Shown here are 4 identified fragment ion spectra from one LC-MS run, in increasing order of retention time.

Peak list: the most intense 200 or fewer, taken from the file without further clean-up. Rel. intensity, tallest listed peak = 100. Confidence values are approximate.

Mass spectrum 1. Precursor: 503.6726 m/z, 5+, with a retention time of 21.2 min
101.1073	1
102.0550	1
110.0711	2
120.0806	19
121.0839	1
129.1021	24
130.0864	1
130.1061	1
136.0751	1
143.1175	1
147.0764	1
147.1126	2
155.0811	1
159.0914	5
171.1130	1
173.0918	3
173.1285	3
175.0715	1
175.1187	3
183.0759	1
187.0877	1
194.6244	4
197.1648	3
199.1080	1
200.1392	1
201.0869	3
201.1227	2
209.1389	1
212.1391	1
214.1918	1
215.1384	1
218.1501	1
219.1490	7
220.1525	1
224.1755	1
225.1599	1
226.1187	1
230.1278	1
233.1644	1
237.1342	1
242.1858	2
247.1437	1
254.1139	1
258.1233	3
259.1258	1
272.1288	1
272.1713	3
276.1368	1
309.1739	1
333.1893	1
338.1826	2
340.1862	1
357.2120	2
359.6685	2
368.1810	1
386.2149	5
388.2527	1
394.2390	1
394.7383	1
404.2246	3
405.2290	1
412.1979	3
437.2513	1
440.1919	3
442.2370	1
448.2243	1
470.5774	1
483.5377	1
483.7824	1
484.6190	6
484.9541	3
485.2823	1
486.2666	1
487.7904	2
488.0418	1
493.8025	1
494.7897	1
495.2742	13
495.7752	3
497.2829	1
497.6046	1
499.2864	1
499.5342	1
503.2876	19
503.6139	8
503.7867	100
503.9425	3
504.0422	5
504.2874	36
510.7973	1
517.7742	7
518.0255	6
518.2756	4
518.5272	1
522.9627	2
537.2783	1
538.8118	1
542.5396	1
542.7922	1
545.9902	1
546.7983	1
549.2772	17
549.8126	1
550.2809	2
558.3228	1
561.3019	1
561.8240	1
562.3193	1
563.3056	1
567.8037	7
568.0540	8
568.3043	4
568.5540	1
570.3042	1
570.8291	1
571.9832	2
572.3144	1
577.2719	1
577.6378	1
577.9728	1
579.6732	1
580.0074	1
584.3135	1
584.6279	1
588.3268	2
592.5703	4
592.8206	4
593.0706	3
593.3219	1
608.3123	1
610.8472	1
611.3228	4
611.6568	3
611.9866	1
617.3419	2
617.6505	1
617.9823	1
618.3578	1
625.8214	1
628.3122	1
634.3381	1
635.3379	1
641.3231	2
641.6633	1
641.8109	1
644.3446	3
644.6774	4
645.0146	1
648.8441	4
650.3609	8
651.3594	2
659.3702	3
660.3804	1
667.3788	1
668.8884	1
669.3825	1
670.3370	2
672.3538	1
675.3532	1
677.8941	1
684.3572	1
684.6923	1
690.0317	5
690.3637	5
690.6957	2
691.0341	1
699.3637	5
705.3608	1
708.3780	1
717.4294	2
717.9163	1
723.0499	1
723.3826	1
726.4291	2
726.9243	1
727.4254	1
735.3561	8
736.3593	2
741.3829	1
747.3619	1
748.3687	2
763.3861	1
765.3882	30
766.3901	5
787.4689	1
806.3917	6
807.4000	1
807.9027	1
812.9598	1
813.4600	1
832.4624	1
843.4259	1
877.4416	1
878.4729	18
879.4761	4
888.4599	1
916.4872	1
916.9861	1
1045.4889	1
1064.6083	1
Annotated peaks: 101.1073 = K immonium, 102.0550 = E immonium, 110.0711 = H immonium, 120.0806 = F immonium, 121.0839 = F immonium 13C, 129.1021 = y1-H2O, 130.0864 = y1-NH3, 130.1061 = y1-H2O 13C, 147.1126 = y1, 200.1392 = y2-H2O, 201.1227 = y2-NH3, 218.1501 = y2, 219.1490 = a2, 220.1525 = a2 13C, 247.1437 = b2, 333.1893 = b6-H2O(2+), 388.2527 = y4, 394.2390 = y8(2+), 394.7383 = y8(2+) 13C, 493.8025 = y10(2+), 499.2864 = y5-H2O, 549.8126 = y11-NH3(2+), 558.3228 = y11(2+), 577.6378 = y17(3+), 577.9728 = y17(3+) 13C, 584.3135 = b5, 611.3228 = y18(3+), 611.6568 = y18(3+) 13C, 611.9866 = y18(3+) 13C2, 644.3446 = y19(3+), 644.6774 = y19(3+) 13C, 645.0146 = y19(3+) 13C2, 659.3702 = y7, 690.0317 = y20(3+), 690.3637 = y20(3+) 13C, 690.6957 = y20(3+) 13C2, 691.0341 = y20(3+) 13C3, 723.0499 = y21(3+), 723.3826 = y21(3+) 13C, 787.4689 = y8, 916.4872 = y18(2+), 916.9861 = y18(2+) 13C
Peptide call: FVTVHVTGGRTEDEAKKAAEAVAK, highly likely
Explained intensity: 18% | Bonds covered: 13 of 23 | Neutral mass: 2513.327 Da
Likely co-fragmented peptide: EAAWYNPR [z=2] - 175.1187 = y1, 201.0869 = b2, 272.1713 = y2, 386.2149 = y3, 549.2772 = y4, 735.3561 = y5, 806.3917 = y6

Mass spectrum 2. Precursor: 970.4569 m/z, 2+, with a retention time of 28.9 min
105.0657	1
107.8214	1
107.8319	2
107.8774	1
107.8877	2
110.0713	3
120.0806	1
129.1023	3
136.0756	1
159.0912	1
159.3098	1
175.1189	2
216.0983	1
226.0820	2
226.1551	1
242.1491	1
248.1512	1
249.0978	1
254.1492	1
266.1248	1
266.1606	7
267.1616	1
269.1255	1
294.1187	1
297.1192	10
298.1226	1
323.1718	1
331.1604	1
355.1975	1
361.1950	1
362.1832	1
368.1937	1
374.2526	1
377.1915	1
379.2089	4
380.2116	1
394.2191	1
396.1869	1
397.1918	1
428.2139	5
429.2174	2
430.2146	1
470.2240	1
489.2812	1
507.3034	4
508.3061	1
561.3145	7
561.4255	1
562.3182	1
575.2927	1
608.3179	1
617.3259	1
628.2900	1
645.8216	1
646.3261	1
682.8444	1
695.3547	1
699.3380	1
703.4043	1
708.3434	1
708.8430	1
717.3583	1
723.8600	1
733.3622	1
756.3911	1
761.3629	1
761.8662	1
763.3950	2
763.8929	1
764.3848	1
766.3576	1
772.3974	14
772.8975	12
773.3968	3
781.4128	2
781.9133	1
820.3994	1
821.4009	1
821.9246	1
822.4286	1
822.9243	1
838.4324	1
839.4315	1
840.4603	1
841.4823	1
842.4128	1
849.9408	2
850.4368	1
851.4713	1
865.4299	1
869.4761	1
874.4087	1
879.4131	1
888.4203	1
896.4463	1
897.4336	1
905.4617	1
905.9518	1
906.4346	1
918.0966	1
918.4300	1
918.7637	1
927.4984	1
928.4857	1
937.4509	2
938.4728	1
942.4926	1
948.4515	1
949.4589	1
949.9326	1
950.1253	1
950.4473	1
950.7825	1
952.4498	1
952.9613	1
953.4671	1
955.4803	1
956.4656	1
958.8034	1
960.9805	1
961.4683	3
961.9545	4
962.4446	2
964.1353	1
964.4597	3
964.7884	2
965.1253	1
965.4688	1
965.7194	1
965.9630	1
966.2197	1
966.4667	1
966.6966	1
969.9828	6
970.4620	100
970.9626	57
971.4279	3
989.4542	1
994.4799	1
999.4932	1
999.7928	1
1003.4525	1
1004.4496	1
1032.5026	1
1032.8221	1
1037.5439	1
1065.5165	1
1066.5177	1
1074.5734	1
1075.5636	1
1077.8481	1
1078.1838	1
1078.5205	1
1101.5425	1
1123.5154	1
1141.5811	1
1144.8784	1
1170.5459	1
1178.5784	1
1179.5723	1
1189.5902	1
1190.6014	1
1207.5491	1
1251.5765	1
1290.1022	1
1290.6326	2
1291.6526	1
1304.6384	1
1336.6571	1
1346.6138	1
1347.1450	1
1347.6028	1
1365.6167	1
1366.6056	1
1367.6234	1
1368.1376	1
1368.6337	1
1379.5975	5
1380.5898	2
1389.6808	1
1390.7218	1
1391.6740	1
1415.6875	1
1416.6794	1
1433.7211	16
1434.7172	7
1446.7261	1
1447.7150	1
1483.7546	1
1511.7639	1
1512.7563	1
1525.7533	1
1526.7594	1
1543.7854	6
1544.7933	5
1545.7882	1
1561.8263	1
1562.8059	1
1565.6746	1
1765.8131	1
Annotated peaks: 120.0806 = F immonium, 159.0912 = W immonium, 175.1189 = y1, 561.3145 = y4, 562.3182 = y4 13C, 575.2927 = b5, 733.3622 = y6, 761.3629 = y13(2+), 761.8662 = y13(2+) 13C, 874.4087 = b8, 937.4509 = y8, 1003.4525 = b9, 1004.4496 = b9 13C, 1123.5154 = y10, 1207.5491 = b11, 1251.5765 = y11, 1365.6167 = y12, 1379.5975 = b13, 1380.5898 = b13 13C, 1565.6746 = b14
Peptide call: FAAERNQGEGFGDWSIR, highly likely
Explained intensity: 6% | Bonds covered: 10 of 16 | Neutral mass: 1938.899 Da
Likely co-fragmented peptide: HKAPIKLITGVYAQSYGQDPLVEEVR [z=3] - 266.1606 = b2, 841.4823 = y7, 1141.5811 = y10, 1304.6384 = y11, 1391.6740 = y12

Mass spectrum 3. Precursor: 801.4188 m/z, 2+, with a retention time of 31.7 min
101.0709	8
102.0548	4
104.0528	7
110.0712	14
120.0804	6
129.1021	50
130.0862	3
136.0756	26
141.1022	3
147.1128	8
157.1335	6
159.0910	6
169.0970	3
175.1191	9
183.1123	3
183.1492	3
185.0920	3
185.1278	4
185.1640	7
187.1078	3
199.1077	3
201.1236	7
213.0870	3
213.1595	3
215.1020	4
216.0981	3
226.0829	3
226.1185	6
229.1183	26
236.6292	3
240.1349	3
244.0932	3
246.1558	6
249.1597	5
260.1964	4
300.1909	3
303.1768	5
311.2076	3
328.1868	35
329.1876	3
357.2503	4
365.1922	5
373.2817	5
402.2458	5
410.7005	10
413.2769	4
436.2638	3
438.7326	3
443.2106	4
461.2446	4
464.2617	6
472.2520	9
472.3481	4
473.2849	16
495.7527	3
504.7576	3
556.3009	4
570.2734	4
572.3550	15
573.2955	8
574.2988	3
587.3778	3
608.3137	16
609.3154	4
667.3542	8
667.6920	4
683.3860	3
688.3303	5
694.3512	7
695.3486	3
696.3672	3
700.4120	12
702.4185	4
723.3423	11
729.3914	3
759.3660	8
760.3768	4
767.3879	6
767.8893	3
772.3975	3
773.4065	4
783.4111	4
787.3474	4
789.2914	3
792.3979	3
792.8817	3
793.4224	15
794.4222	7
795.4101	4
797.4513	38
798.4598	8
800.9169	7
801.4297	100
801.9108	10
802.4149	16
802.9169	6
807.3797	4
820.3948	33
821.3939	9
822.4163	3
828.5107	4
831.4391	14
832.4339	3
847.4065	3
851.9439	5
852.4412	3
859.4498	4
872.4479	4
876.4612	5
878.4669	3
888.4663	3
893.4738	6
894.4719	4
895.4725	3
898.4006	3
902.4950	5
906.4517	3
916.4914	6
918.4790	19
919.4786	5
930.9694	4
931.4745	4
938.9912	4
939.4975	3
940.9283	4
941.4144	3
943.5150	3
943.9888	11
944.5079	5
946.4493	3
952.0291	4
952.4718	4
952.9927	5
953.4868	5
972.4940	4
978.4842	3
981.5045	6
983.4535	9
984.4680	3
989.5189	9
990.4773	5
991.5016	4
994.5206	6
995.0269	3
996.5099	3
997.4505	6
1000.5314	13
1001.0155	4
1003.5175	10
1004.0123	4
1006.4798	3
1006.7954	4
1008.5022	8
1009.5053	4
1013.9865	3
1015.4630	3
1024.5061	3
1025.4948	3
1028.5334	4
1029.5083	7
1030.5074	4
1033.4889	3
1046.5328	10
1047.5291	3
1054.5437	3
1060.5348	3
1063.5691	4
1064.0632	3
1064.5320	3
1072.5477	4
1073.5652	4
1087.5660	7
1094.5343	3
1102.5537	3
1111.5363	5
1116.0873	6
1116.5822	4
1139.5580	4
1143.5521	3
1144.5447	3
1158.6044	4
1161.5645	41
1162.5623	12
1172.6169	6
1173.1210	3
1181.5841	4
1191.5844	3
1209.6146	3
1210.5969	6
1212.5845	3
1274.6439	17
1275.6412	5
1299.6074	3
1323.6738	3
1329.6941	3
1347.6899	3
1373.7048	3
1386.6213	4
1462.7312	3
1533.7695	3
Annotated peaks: 101.0709 = Q immonium, 102.0548 = E immonium, 129.1021 = y1-H2O, 130.0862 = y1-NH3, 147.1128 = y1, 201.1236 = a2, 229.1183 = b2, 260.1964 = y2, 300.1909 = a3, 328.1868 = b3, 329.1876 = b3 13C, 373.2817 = y3, 443.2106 = DVID internal, 472.3481 = y4, 556.3009 = b5, 587.3778 = y5, 831.4391 = y7, 918.4790 = y8, 919.4786 = y8 13C, 997.4505 = b9-H2O, 1015.4630 = b9, 1028.5334 = y9-H2O, 1029.5083 = y9-NH3, 1030.5074 = y9-NH3 13C, 1046.5328 = y9, 1047.5291 = y9 13C, 1143.5521 = y10-H2O, 1144.5447 = y10-NH3, 1161.5645 = y10, 1162.5623 = y10 13C, 1274.6439 = y11, 1275.6412 = y11 13C, 1373.7048 = y12
Peptide call: IDVIDQSEDDVLIK, almost certain
Explained intensity: 25% | Bonds covered: 11 of 13 | Neutral mass: 1600.823 Da
Likely co-fragmented peptide: AGVHVTEVTNMAIWGNHSSTQYPDFTNAR [z=4] - 175.1191 = y1, 246.1558 = y2, 365.1922 = b4, 461.2446 = y4, 464.2617 = b5, 608.3137 = y5, 694.3512 = b7, 723.3423 = y6, 793.4224 = b8, 820.3948 = y7, 894.4719 = b9, 983.4535 = y8, 1139.5580 = b11, 1323.6738 = b13, 1386.6213 = y12

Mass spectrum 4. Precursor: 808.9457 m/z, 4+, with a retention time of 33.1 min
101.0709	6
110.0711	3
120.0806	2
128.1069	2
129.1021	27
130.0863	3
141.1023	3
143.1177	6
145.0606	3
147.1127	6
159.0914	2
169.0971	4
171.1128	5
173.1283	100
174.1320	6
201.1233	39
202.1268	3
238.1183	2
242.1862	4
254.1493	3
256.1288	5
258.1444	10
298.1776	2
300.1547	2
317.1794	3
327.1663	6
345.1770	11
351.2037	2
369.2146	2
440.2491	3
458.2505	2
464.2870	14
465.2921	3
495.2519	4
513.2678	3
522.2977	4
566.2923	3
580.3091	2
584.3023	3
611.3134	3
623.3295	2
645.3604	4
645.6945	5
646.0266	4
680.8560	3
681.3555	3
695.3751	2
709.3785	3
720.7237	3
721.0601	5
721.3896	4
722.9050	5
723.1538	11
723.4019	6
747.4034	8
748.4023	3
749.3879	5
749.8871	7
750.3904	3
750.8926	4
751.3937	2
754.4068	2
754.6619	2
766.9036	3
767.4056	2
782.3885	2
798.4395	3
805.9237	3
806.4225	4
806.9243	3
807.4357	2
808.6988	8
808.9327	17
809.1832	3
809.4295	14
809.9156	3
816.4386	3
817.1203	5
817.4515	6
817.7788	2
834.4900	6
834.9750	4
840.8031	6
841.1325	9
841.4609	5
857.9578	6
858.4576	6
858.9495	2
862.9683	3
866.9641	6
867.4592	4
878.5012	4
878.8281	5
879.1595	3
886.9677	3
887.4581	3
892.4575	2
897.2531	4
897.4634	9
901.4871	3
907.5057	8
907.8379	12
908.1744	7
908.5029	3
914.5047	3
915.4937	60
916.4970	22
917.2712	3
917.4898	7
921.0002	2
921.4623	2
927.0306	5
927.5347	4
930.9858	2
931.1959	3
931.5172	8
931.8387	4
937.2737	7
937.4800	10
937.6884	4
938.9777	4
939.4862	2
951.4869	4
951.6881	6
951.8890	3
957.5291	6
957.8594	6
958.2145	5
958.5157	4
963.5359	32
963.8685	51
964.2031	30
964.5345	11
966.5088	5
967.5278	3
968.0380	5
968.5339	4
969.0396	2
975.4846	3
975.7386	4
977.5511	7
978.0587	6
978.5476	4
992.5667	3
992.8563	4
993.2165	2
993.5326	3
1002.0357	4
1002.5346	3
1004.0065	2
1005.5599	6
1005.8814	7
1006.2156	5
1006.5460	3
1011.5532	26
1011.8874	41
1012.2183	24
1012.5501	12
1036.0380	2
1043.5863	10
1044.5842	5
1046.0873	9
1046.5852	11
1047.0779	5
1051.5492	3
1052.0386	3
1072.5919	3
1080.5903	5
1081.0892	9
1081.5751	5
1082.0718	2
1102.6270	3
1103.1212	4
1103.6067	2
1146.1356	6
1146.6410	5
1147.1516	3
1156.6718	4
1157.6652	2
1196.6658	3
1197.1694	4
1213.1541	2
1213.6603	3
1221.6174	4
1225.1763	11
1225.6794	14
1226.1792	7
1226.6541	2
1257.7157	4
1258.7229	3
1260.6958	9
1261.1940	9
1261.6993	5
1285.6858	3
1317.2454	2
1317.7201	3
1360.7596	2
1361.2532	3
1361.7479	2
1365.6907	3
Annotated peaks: 101.0709 = Q immonium, 110.0711 = H immonium, 120.0806 = F immonium, 129.1021 = y1-H2O, 130.0863 = y1-NH3, 141.1023 = PA-CO internal, 143.1177 = GI-CO internal, 145.0606 = GS internal, 147.1127 = y1, 169.0971 = PA internal, 171.1128 = GI internal, 173.1283 = a2, 174.1320 = a2 13C, 201.1233 = b2, 202.1268 = b2 13C, 238.1183 = SPA-H2O internal, 242.1862 = y2-H2O, 256.1288 = SPA internal, 258.1444 = b3, 298.1776 = PVT internal, 317.1794 = a4, 327.1663 = b4-H2O, 345.1770 = b4, 369.2146 = PASL internal, 440.2491 = PASLA internal, 458.2505 = y9(2+), 464.2870 = y4, 465.2921 = y4 13C, 495.2519 = b6-H2O, 513.2678 = b6, 522.2977 = y10(2+), 695.3751 = b8-H2O, 747.4034 = y7, 748.4023 = y7 13C, 817.1203 = y24(3+), 817.4515 = y24(3+) 13C, 817.7788 = y24(3+) 13C2, 834.4900 = y16(2+), 840.8031 = y25(3+), 841.1325 = y25(3+) 13C, 841.4609 = y25(3+) 13C2, 878.5012 = y26(3+), 878.8281 = y26(3+) 13C, 879.1595 = y26(3+) 13C2, 907.5057 = y27(3+), 907.8379 = y27(3+) 13C, 908.1744 = y27(3+) 13C2, 908.5029 = y27(3+) 13C3, 915.4937 = y9, 916.4970 = y9 13C, 927.0306 = y18(2+), 927.5347 = y18(2+) 13C, 963.5359 = y29(3+), 963.8685 = y29(3+) 13C, 964.2031 = y29(3+) 13C2, 964.5345 = y29(3+) 13C3, 977.5511 = y19(2+), 978.0587 = y19(2+) 13C, 1011.5532 = y31(3+), 1011.8874 = y31(3+) 13C, 1012.2183 = y31(3+) 13C2, 1012.5501 = y31(3+) 13C3, 1043.5863 = y10, 1044.5842 = y10 13C, 1046.0873 = y20(2+), 1046.5852 = y20(2+) 13C, 1047.0779 = y20(2+) 13C2, 1102.6270 = y21(2+), 1103.1212 = y21(2+) 13C, 1146.1356 = y22(2+), 1146.6410 = y22(2+) 13C, 1147.1516 = y22(2+) 13C2, 1156.6718 = y11, 1157.6652 = y11 13C, 1196.6658 = y23(2+), 1197.1694 = y23(2+) 13C, 1225.1763 = y24(2+), 1225.6794 = y24(2+) 13C, 1226.1792 = y24(2+) 13C2, 1257.7157 = y12, 1258.7229 = y12 13C, 1260.6958 = y25(2+), 1261.1940 = y25(2+) 13C, 1261.6993 = y25(2+) 13C2, 1317.2454 = y26(2+), 1360.7596 = y27(2+), 1361.2532 = y27(2+) 13C, 1361.7479 = y27(2+) 13C2
Peptide call: TVGSPASLAGTSLHTGQPVTLTLKPAPADFGIK, almost certain
Explained intensity: 66% | Bonds covered: 21 of 32 | Neutral mass: 3231.754 Da

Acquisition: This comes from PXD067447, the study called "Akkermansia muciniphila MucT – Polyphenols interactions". Species: Akkermansia muciniphila ATCC BAA-835. Digestion of the proteins employed trypsin. Spectra were acquired by HCD fragmentation; the instrument was Orbitrap Exploris 480.